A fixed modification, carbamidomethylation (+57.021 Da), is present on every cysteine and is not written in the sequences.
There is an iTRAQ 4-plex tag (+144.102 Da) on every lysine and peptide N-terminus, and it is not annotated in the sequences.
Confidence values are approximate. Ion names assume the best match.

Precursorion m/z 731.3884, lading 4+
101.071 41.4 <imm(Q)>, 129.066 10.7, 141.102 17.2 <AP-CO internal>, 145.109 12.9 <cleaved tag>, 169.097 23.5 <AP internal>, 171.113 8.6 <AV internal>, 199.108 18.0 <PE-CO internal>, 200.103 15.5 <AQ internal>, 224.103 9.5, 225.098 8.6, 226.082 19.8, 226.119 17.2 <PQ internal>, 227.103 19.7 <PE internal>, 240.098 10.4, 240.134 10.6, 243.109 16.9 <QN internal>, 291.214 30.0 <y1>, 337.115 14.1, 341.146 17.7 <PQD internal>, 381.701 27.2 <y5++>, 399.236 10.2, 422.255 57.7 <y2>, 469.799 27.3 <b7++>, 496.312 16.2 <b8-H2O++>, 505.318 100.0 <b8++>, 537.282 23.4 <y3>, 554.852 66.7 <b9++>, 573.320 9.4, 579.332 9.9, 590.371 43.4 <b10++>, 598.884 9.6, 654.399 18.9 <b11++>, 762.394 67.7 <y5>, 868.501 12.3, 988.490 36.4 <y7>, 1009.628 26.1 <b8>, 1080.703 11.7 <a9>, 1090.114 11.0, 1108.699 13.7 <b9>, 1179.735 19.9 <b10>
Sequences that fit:
1) VLRPQVTAVAQQNQGEAPEPQDMK (90%)
Modified residues: only the fixed ones; Molecular formula: C119[13C]6H208N36[15N]2O40S; Calculated mass: 2921.5273 Da; Precursor error: -1.0 ppm; Explained intensity: 84%; Bonds covered: 10 of 23; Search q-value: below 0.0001; Organism: Mus musculus; Measured neutral mass: 2921.524 Da

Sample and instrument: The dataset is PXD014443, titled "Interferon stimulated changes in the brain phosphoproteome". Species of origin: Mus musculus. The digestion used trypsin. Spectra were acquired on Q Exactive.